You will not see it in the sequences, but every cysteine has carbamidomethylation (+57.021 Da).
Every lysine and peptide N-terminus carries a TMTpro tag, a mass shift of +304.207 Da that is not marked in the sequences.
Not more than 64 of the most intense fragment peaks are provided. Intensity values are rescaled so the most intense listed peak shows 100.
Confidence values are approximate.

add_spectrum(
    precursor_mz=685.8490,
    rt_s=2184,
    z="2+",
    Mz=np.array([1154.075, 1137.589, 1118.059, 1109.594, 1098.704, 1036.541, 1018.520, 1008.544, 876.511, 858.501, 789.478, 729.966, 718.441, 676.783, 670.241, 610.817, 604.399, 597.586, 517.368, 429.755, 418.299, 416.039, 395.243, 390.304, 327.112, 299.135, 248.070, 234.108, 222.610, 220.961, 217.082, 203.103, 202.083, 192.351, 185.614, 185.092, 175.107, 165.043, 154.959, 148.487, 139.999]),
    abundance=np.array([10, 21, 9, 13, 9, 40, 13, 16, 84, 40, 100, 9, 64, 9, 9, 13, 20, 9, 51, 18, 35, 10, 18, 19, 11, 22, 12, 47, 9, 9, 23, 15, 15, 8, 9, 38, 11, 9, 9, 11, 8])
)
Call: IVSNASCTTN (prob. 99%)
Modified residues: only the fixed ones; Share of listed intensity explained: 73%; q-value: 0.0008; Termini: one end was not made by the enzyme; Residues whose order the peaks leave open: T9-N10
Ion assignments: {"internal TT-CO": 175.107, "internal TT-H2O": 185.092, "internal SN": 202.083, "internal TT": 203.103, "y2-NH3+": 217.082, "y2+": 234.108, "internal SC": 248.070, "a1+": 390.304, "b1+": 418.299, "b2+": 517.368, "b3+": 604.399, "b4+": 718.441, "b5+": 789.478, "b6-H2O+": 858.501, "b6+": 876.511, "a7+": 1008.544, "b7+": 1036.541, "a8+": 1109.594, "b8+": 1137.589}

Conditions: The material is from Mus musculus. Experimental condition: extract: streptavidin-enriched biotinylated proteins; fraction: fraction 12. The proteins had been digested by trypsin. The technique used to fragment the peptides was HCD.